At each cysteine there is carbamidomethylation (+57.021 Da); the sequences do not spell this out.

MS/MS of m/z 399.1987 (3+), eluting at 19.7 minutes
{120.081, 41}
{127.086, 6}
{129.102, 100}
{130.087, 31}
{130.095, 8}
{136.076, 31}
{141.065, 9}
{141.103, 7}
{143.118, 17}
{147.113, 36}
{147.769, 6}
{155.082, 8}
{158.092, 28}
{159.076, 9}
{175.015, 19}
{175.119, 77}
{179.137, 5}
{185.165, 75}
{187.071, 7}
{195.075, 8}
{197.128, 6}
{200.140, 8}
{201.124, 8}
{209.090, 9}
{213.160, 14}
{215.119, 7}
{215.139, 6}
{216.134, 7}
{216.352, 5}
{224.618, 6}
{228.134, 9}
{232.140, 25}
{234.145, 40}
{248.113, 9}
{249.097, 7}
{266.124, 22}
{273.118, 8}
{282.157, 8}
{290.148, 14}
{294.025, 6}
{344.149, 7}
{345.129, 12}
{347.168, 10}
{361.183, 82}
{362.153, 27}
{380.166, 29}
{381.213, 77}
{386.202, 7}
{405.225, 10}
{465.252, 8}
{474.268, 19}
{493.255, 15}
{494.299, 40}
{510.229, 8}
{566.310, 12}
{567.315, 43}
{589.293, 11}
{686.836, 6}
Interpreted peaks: 158.09 (y1-NH3), 175.12 (y1), 248.11 (b2-H2O), 249.10 (b2-NH3), 266.12 (b2), 273.12 (y2-NH3), 290.15 (y2), 361.18 (y3), 362.15 (b3-H2O), 380.17 (b3), 474.27 (y4), 493.26 (b4), 589.29 (y5)
Suggested sequence: HQNINDIADR (99%)
Modifications: none
Error: +0.1 ppm
Intensity explained: 30%
Bond coverage: 8 of 9
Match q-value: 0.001
Neutral mass: 1194.574 Da

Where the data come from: Recorded for this sample: organism: Clostridium kluyveri-dominated enrichment culture; material: cell pellet; medium: mineral medium. The protease here was trypsin. Recorded with HCD fragmentation (instrument: Q Exactive).